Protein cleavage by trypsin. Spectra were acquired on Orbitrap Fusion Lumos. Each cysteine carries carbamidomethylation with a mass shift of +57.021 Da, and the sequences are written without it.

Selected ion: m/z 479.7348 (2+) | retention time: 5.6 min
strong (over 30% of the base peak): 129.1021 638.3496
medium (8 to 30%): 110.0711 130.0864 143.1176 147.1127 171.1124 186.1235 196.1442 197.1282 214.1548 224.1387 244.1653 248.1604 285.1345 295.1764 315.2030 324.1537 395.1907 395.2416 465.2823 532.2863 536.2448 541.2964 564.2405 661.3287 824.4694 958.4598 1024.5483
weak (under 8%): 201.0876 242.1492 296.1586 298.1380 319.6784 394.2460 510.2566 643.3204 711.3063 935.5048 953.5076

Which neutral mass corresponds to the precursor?
957.455 Da, i.e. (m/z − 1.00728) × 2.

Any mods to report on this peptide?
Yes, record cyclisation to pyroglutamate on the N-terminus.

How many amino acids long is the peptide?
The peptide is 8 residues long.

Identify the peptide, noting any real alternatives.
(-17.03)-QSVEHFTK (confidence 99%)

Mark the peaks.
129.1021 = y1-H2O, 958.4598 = precursor, 147.1127 = y1, 564.2405 = b5, 532.2863 = y4, 110.0711 = immonium H, 661.3287 = y5, 536.2448 = a5, 130.0864 = y1-NH3, 248.1604 = y2, 711.3063 = b6, 643.3204 = y5-H2O, 298.1380 = b3

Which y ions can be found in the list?
y1, y2, y4 and y5.

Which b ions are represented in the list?
b3, b5 and b6.